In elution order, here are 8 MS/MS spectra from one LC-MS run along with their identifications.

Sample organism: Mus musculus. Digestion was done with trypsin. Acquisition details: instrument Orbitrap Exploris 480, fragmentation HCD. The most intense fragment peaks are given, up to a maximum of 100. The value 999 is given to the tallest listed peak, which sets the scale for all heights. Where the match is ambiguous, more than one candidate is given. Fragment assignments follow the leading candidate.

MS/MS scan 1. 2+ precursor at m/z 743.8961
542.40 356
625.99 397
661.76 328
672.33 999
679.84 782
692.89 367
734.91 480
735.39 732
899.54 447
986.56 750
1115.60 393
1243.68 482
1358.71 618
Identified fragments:
734.91 precursor-H2O^2+
735.39 precursor-NH3^2+
899.54 y8
986.56 y9
1243.68 y11
1358.71 y12
Ranking:
  KDEQSSELRPAVK, 0.90
PTMs: none
Taxon: Mus musculus

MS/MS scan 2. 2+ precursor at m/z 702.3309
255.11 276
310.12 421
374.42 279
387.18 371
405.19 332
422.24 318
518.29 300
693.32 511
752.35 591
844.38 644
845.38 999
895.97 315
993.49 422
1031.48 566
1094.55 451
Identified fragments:
310.12 b3
405.19 y4-NH3
693.32 precursor-H2O^2+
752.35 y7
993.49 y9
1094.55 y10
Ranking:
  DGHTLQSGWTSSK, 0.90
PTMs: none
Taxon: Mus musculus

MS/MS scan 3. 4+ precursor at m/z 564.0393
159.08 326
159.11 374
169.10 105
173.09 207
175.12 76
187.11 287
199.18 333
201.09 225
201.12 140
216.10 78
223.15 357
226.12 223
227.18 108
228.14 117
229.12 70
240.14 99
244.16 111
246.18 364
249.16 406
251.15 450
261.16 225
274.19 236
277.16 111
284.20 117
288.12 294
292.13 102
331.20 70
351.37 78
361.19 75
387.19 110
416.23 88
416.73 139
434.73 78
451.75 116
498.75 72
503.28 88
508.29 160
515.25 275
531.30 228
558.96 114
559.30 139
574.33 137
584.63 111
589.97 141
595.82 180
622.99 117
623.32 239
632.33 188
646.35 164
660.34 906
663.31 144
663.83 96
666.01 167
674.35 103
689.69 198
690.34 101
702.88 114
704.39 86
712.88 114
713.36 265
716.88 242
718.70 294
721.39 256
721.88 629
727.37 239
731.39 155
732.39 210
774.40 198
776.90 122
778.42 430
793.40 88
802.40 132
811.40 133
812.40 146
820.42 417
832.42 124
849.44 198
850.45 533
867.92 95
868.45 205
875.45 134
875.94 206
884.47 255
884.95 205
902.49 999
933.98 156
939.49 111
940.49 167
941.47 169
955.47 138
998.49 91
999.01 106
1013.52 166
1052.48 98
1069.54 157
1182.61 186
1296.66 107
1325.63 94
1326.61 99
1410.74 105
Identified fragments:
159.11 a2
169.10 b2-H2O
187.11 b2
240.14 b3-H2O
246.18 y2
288.12 int(SAE)
387.19 b4
434.73 y7^2+
503.28 y4
589.97 y15^3+
622.99 y16^3+
632.33 y5
663.31 y11^2+
666.01 y17^3+
689.69 y18^3+
718.70 y19^3+
727.37 y12^2+
731.39 y6
776.90 y13^2+
802.40 b15-H2O^2+
811.40 b15^2+
820.42 y14^2+
850.45 y7-H2O
868.45 y7
875.45 y15-H2O^2+
875.94 b16^2+
933.98 y16^2+
939.49 y8
998.49 y17^2+
1296.66 b12-H2O
1325.63 y11
Ranking:
  VSAEVQSVKEEQAHVEQEVK, 0.99
PTMs: none
Taxon: Mus musculus

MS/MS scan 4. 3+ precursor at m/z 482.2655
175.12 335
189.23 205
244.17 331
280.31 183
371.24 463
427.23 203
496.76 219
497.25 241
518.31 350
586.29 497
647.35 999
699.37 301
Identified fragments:
175.12 y1
371.24 y3
518.31 y4
586.29 b5
647.35 y5
699.37 b6
Ranking:
  DKINDLVEFPVR, 0.99
PTMs: none
Taxon: Mus musculus

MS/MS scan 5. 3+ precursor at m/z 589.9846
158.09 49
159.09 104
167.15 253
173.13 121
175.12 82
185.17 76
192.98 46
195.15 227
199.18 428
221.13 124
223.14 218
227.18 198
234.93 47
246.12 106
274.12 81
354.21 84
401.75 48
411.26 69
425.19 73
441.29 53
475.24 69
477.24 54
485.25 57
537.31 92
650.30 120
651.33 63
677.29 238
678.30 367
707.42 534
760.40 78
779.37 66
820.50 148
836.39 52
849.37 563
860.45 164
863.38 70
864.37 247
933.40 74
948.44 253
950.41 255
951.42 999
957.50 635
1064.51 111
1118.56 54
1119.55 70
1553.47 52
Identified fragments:
354.21 y6^2+
401.75 y7-H2O^2+
425.19 b7^2+
537.31 y4
651.33 b12-NH3^2+
707.42 y6
820.50 y7
849.37 b7
948.44 b8
1118.56 b10
Ranking:
  YGREDLDVLGLSFRK, 0.90
PTMs: none
Taxon: Mus musculus

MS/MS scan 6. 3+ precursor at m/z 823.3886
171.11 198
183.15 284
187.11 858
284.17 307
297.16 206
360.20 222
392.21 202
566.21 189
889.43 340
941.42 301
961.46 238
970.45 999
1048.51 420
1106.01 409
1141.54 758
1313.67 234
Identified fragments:
171.11 int(VA)
187.11 b2
284.17 y2
961.46 y15-H2O^2+
970.45 y15^2+
1048.51 y17^2+
1106.01 y18^2+
1141.54 y19^2+
Ranking:
  SVADGVYETSFFVNRDYSFHK, 0.90
PTMs: none
Taxon: Mus musculus

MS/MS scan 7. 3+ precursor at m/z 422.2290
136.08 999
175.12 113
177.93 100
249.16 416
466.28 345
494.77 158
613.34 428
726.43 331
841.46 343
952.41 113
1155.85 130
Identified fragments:
136.08 immonium Y
175.12 y1
249.16 a2
466.28 y3
494.77 y7^2+
613.34 y4
726.43 y5
841.46 y6
Ranking:
  YIFDLFYKR, 0.99
PTMs: none
Taxon: Mus musculus

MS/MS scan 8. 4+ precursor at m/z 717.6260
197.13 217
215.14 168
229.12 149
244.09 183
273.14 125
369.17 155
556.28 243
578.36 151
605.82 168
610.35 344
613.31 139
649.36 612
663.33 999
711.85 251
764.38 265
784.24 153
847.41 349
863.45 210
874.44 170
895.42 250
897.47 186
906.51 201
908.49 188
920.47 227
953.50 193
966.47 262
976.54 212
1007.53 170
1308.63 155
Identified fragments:
197.13 int(PV)
229.12 int(ID)
369.17 int(PVDG)
556.28 b9^2+
605.82 b10^2+
649.36 y5
663.33 b11^2+
711.85 b12^2+
764.38 y6
847.41 b15^2+
863.45 y7
976.54 y8
1308.63 b11-NH3
Ranking:
  RDFVDHIDLVDPVDGVVLVDPEYLK, 0.90
PTMs: none
Taxon: Mus musculus